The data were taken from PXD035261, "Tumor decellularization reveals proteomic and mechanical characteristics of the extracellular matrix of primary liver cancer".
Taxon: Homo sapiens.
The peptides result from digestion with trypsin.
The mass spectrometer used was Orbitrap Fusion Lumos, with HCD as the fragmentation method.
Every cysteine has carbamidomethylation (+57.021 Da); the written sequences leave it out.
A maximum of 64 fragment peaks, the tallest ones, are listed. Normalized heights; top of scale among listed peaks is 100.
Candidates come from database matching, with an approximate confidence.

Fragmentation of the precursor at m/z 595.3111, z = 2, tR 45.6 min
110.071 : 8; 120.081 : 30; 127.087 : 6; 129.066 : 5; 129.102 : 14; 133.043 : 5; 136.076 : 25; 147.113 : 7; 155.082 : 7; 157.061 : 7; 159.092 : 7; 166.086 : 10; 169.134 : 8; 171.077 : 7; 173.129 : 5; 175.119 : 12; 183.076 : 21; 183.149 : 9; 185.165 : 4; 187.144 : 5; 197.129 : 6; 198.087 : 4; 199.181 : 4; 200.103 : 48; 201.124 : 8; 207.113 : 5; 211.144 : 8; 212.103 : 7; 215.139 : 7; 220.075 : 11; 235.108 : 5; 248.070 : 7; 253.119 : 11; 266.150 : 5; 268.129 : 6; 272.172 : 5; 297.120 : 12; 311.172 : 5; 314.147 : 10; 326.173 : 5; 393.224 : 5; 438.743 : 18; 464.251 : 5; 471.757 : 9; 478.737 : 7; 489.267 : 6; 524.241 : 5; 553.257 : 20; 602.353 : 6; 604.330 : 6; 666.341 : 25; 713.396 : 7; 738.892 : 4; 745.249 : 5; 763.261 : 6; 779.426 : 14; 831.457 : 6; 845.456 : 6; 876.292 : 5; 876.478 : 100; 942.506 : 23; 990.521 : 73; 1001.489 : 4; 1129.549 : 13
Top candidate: AQNPLLCAFR
ID confidence: 0.99
Molecular formula: C52H84N16O14S
Precursor error: +0.2 ppm
Backbone bonds with an ion: 7 of 9
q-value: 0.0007
Peak labels:
110.071 : 8 unknown; 120.081 : 30 F immonium; 127.087 : 6 unknown; 129.066 : 5 unknown; 129.102 : 14 unknown; 133.043 : 5 C(cam) immonium; 136.076 : 25 unknown; 147.113 : 7 unknown; 155.082 : 7 unknown; 157.061 : 7 unknown; 159.092 : 7 unknown; 166.086 : 10 unknown; 169.134 : 8 unknown; 171.077 : 7 unknown; 173.129 : 5 unknown; 175.119 : 12 y1+; 183.076 : 21 b2-NH3+; 183.149 : 9 int PL-CO; 185.165 : 4 unknown; 187.144 : 5 unknown; 197.129 : 6 unknown; 198.087 : 4 unknown; 199.181 : 4 unknown; 200.103 : 48 b2+; 201.124 : 8 unknown; 207.113 : 5 unknown; 211.144 : 8 int PL; 212.103 : 7 int NP; 215.139 : 7 unknown; 220.075 : 11 unknown; 235.108 : 5 unknown; 248.070 : 7 unknown; 253.119 : 11 unknown; 266.150 : 5 unknown; 268.129 : 6 unknown; 272.172 : 5 unknown; 297.120 : 12 b3-NH3+; 311.172 : 5 unknown; 314.147 : 10 b3+; 326.173 : 5 unknown; 393.224 : 5 y3+; 438.743 : 18 y7++; 464.251 : 5 unknown; 471.757 : 9 unknown; 478.737 : 7 unknown; 489.267 : 6 unknown; 524.241 : 5 unknown; 553.257 : 20 y4+; 602.353 : 6 unknown; 604.330 : 6 unknown; 666.341 : 25 y5+; 713.396 : 7 unknown; 738.892 : 4 unknown; 745.249 : 5 unknown; 763.261 : 6 unknown; 779.426 : 14 y6+; 831.457 : 6 unknown; 845.456 : 6 unknown; 876.292 : 5 unknown; 876.478 : 100 y7+; 942.506 : 23 unknown; 990.521 : 73 y8+; 1001.489 : 4 unknown; 1129.549 : 13 unknown